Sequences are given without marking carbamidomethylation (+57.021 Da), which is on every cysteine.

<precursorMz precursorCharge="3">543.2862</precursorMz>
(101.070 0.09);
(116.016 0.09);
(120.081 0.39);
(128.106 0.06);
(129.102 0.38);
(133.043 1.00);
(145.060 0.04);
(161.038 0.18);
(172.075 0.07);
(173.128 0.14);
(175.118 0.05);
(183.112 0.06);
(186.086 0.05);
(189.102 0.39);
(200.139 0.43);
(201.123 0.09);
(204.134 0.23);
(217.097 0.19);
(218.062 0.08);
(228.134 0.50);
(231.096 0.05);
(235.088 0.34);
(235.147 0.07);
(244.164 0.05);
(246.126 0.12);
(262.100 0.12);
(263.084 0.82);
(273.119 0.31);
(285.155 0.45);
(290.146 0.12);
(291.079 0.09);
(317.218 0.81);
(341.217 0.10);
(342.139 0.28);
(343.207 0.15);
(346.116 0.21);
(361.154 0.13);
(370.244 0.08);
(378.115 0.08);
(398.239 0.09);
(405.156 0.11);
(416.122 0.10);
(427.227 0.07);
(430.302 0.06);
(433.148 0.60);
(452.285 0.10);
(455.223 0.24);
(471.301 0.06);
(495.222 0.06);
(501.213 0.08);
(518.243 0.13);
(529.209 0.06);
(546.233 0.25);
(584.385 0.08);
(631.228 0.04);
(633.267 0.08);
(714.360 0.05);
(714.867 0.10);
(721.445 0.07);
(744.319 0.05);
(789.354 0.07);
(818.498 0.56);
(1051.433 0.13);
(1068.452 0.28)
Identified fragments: 175.12 y1 +R; 343.21 y3 +PA; 471.30 y4 +K; 584.39 y5 +L; 721.45 y6 +H; 818.50 y7 +P; 714.36 y12^2; 201.12 b2 +VT; 518.24 b5 +STE; 183.11 b2-18; 173.13 a2
Match: VTSTEEYPHLKPAR
Estimated confidence: 90%
Close rivals: none in contention
Molecular formula: C72H114N20O23
Monoisotopic mass: 1626.8366 Da
Error: +0.1 ppm
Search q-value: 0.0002

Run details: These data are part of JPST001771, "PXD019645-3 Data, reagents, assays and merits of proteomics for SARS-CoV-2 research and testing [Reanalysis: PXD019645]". Conditions of this sample: material: cells. Protein cleavage by trypsin. Which instrument? Orbitrap Fusion Lumos.